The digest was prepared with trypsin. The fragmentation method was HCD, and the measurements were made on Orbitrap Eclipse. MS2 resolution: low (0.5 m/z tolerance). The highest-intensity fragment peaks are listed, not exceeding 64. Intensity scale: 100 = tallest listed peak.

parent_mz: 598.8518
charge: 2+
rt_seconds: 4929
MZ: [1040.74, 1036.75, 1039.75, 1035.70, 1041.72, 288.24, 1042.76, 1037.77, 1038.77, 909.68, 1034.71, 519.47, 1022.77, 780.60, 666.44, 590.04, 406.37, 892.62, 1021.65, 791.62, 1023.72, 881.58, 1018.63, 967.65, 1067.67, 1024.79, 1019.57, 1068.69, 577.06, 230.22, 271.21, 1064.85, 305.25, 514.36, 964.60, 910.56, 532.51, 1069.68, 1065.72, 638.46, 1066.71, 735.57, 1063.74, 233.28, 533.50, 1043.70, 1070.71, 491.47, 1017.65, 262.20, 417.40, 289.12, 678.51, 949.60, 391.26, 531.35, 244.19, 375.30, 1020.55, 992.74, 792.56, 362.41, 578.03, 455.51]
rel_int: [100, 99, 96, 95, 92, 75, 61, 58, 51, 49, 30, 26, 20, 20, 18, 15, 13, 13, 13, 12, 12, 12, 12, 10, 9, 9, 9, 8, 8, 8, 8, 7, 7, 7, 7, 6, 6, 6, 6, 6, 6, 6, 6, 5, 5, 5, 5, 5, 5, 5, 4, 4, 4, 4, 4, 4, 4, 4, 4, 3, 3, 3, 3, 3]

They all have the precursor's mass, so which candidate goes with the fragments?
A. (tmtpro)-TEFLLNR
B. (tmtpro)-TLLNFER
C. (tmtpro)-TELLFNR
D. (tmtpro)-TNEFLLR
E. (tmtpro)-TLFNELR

E

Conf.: high, 99%
Fragment ions: 271.21 is y2-NH3, 288.24 is y2, 406.37 is b1, 417.40 is y3, 491.47 is a2, 514.36 is y4-NH3, 519.47 is b2, 531.35 is y4, 590.04 is precursor-H2O^2+, 638.46 is a3, 666.44 is b3, 678.51 is y5, 780.60 is b4, 791.62 is y6, 792.56 is y6 M+1, 881.58 is a5, 892.62 is b5-NH3, 909.68 is b5, 910.56 is b5 M+1, 1022.77 is b6, 1023.72 is b6 M+1